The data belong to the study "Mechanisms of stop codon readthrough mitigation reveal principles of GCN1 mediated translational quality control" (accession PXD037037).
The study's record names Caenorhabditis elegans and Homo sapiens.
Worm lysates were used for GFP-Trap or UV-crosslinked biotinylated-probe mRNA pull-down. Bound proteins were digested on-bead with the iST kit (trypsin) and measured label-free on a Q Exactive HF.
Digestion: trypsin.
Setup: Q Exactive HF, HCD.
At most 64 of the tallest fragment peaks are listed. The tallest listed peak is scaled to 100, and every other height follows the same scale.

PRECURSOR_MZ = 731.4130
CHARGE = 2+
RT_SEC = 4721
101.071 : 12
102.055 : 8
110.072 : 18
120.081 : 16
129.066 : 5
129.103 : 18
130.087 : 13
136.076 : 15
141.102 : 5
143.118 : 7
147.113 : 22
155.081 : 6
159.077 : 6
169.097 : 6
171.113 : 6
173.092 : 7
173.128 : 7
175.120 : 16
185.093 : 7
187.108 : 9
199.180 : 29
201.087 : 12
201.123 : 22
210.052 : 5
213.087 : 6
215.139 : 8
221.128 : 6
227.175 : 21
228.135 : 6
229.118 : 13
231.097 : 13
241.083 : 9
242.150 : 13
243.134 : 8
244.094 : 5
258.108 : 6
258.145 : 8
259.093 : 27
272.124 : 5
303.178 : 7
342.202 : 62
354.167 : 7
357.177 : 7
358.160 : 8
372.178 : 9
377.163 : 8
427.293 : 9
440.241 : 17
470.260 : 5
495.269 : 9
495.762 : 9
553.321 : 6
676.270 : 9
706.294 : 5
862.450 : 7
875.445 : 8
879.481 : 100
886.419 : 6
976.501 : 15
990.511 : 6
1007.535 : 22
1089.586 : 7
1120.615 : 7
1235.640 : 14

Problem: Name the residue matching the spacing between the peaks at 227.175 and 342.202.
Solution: Observed 115.027, residue mass 115.027, matched to aspartate (D).

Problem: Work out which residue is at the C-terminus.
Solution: Arginine, written R.

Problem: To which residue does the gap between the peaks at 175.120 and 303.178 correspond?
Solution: The residue mass of glutamine (Q) is 128.059, which matches the gap of 128.058.

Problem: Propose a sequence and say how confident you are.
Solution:
* ILDIQPTQIHQR | near certain

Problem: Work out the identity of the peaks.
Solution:
- y1, 175.120
- y2, 303.178
- y3, 440.241
- y4, 553.321
- y7, 879.481
- y8, 1007.535
- y9, 1120.615
- y10, 1235.640
- b2, 227.175
- b3, 342.202
- y7-NH3, 862.450
- y8-NH3, 990.511
- y8-H2O^2+, 495.269
- y8-NH3^2+, 495.762
- a2, 199.180
- int. LD-CO, 201.123
- int. LD, 229.118
- int. IQ, 242.150
- int. DIQ, 357.177
- int. LDIQ, 470.260
- immonium Q, 101.071
- immonium H, 110.072